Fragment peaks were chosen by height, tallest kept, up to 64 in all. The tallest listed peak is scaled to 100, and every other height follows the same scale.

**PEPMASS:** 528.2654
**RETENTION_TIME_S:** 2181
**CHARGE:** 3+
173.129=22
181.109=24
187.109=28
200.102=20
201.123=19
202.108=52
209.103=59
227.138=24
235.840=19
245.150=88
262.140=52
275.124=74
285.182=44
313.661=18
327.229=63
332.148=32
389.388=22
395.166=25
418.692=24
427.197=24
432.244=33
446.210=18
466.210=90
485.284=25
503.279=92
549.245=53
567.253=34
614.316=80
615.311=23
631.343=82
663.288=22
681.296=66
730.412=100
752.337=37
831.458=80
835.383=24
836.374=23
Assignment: HAADATNATVQAGLDK
Probability correct: 0.99
Other possibilities: none
Mods: none
Formula: C65H107N21O25
Theoretical neutral mass: 1581.7747 Da
Error: -0.2 ppm
Bond coverage: 11 of 15
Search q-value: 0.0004
Organism: Hypsibius exemplaris
Neutral mass: 1581.774 Da
Order not fixed by the main ion series: H1-A2, A3-D4, G13-L14, D15-K16
Identified fragments: 173.13 -> int. TV-28, 181.11 -> a2, 200.10 -> int. QA, 201.12 -> int. TV, 209.10 -> b2, 262.14 -> y2, 275.12 -> b6-18^2, 332.15 -> b7-18^2, 395.17 -> b4, 427.20 -> b9^2, 432.24 -> y4, 466.21 -> b5, 503.28 -> y5, 549.25 -> b6-18, 567.25 -> b6, 614.32 -> y6-17, 631.34 -> y6, 663.29 -> b7-18, 681.30 -> b7, 730.41 -> y7, 752.34 -> b8, 831.46 -> y8, 835.38 -> b9-18

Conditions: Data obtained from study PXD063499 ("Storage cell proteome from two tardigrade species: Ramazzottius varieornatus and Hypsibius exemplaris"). The study's record names Ramazzottius varieornatus and Hypsibius exemplaris. Storage cells from 100 starved adults per replicate isolated in HBSS, filtered (35 µm), processed with iST kit (lysis, trypsin digestion); nanoLC C18 120 min gradient, Orbitrap Exploris 480 with FAIMS (CV -45/-60), DDA HCD. The sample: material: storage cells; treatment: starved 48 h. The proteins were cleaved with trypsin. Tandem mass spectra were obtained on Orbitrap Exploris 480 by means of HCD fragmentation.